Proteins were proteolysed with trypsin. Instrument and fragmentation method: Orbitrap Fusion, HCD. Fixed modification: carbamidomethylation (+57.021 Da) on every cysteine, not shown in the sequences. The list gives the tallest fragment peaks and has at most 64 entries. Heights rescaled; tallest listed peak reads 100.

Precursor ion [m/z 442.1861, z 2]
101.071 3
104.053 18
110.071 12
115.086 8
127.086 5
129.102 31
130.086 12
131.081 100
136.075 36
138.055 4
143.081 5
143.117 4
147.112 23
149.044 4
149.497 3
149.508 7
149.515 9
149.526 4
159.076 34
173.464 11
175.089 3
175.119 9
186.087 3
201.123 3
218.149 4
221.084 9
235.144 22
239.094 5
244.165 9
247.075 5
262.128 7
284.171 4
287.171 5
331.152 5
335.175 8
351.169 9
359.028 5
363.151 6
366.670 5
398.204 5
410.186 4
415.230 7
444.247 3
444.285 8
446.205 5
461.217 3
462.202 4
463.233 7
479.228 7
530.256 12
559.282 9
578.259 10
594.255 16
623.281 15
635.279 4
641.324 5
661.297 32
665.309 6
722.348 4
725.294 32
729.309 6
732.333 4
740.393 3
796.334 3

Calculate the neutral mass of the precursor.
Using (m/z − 1.00728) × 2, the mass is 882.358 Da.

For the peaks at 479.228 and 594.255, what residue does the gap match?
Gap 115.027: aspartate (D), residue mass 115.027.

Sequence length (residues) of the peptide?
Number of residues: 8.

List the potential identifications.
1. SAMDQGM[Oxidation]K: 90%
2. SAM[Oxidation]DQGMK: 10%
The doubt is over which residue is modified.

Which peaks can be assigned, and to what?
131.08 a2, 159.08 b2, 725.29 y6, 661.30 y6-64, 129.10 y1-18, 147.11 y1, 104.05 M immonium, 594.26 y5, 130.09 y1-17, 530.26 y5-64, 351.17 y3, 479.23 y4, 415.23 y4-64, 363.15 y6(2+), 287.17 y3-64, 331.15 y6-64(2+), 732.33 y7-64, 462.20 y4-17, 410.19 precursor-64(2+), 796.33 y7, 461.22 y4-18, 101.07 Q immonium